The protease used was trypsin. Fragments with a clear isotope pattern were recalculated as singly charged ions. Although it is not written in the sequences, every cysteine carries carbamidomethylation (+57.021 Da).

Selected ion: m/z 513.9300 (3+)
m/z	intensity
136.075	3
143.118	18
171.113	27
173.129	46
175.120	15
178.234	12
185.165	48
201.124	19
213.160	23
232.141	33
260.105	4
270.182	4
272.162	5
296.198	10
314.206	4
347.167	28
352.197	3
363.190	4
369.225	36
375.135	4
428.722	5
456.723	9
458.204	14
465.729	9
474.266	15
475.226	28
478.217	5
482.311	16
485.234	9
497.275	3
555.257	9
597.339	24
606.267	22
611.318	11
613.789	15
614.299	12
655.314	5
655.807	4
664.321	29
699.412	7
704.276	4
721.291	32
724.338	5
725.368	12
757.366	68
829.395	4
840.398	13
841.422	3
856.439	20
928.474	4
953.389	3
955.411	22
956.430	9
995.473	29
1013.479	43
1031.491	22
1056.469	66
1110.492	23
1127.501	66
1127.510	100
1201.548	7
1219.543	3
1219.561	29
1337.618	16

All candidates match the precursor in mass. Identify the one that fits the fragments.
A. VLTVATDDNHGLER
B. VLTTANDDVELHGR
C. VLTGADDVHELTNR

Option A: VLTVATDDNHGLER.

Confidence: 99%
Matched peaks:
- y1+, 175.120
- y4+, 474.266
- y5+, 611.318
- y6+, 725.368
- y6++, 363.190
- y7+, 840.398
- y8+, 955.411
- y8++, 478.217
- y9+, 1056.469
- y10+, 1127.510
- y11++, 613.789
- y12++, 664.321
- b2+, 213.160
- b3+, 314.206
- y10-NH3+, 1110.492
- y10-H2O++, 555.257
- y12-H2O++, 655.314
- y12-NH3++, 655.807
- b3-H2O+, 296.198
- a2+, 185.165
- TVA internal, 272.162